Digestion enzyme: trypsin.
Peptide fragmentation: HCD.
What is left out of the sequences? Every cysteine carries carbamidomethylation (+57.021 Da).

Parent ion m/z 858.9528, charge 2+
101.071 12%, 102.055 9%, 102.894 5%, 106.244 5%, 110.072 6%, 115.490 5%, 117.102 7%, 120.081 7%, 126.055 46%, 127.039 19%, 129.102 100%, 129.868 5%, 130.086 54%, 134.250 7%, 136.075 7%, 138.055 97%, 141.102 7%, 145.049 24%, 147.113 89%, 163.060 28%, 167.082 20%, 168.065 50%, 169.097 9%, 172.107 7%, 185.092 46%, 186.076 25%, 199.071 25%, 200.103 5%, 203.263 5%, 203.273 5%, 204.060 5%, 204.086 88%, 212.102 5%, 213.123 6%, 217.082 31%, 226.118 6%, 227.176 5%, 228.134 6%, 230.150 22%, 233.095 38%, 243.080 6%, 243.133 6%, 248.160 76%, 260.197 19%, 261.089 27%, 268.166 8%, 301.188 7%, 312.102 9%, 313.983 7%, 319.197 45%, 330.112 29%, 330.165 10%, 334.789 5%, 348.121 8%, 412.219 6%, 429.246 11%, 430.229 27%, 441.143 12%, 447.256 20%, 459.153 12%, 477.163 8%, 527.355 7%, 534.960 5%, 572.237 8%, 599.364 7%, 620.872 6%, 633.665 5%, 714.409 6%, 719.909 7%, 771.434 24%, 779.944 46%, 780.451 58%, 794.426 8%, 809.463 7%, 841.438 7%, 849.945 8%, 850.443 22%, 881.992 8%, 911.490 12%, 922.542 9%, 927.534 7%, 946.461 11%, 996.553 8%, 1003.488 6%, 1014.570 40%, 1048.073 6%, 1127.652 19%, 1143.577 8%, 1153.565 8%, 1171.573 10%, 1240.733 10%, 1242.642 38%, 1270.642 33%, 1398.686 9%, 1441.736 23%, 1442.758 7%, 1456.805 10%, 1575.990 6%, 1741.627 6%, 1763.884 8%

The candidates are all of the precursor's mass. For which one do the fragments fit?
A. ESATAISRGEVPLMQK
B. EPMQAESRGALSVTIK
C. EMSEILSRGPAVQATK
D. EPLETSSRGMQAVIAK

Candidate C. Match counts for b and y ions: 4 for A, 3 for B, 21 for C and 2 for D.

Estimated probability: 0.99
Marked peaks:
129.102 → y1-H2O
147.113 → y1
248.160 → y2
130.086 → y1-NH3
319.197 → y3
1014.570 → y10
1242.642 → a12
233.095 → a2
1270.642 → b12
217.082 → internal-SE
330.112 → b3-H2O
430.229 → y4-NH3
261.089 → b2
199.071 → internal-SE-H2O
771.434 → y8
230.150 → y2-H2O
850.443 → prec-NH3++
447.256 → y4
1127.652 → y11
459.153 → b4-H2O
101.071 → imm Q
946.461 → b8
429.246 → y4-H2O
330.165 → internal-SEI
1456.805 → y14
1171.573 → b11
1240.733 → y12
169.097 → internal-PA
102.055 → a1
1398.686 → b13
1143.577 → a11
849.945 → prec-H2O++
268.166 → internal-PAV
1153.565 → b11-H2O
794.426 → y15++
477.163 → b4
996.553 → y10-H2O
572.237 → b5-H2O
348.121 → b3
141.102 → internal-PA-CO
719.909 → y14-H2O++
172.107 → internal-QA-CO
927.534 → y9
301.188 → y3-H2O
243.133 → internal-EI
620.872 → y12++
226.118 → internal-GPA
714.409 → y7
243.080 → b2-H2O
228.134 → internal-VQ
1003.488 → b9
227.176 → internal-IL
200.103 → internal-QA